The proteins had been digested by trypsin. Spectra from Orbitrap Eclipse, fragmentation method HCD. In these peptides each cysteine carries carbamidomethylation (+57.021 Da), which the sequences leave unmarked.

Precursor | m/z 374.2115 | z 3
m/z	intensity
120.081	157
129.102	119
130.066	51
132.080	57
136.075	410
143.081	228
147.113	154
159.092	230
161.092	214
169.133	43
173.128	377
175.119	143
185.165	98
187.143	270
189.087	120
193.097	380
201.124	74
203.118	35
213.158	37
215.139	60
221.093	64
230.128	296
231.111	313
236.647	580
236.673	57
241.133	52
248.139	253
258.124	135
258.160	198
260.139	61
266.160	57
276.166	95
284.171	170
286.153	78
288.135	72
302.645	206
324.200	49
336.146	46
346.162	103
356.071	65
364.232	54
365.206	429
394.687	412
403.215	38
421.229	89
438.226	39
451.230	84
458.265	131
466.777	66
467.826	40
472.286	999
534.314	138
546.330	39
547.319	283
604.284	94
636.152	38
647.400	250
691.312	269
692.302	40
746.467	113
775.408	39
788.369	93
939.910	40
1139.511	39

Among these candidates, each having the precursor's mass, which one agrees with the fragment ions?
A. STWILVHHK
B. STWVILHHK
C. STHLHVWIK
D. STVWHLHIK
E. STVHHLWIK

B - STWVILHHK.

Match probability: 99%
Ions assigned: y1-H2O (129.102), y1 (147.113), imm. W (159.092), a2 (161.092), b2 (189.087), y2-H2O (266.160), y2 (284.171), y5²⁺ (324.200), y3 (421.229), y7-NH3²⁺ (458.265), y7²⁺ (466.777), y4 (534.314), y5 (647.400), y6 (746.467)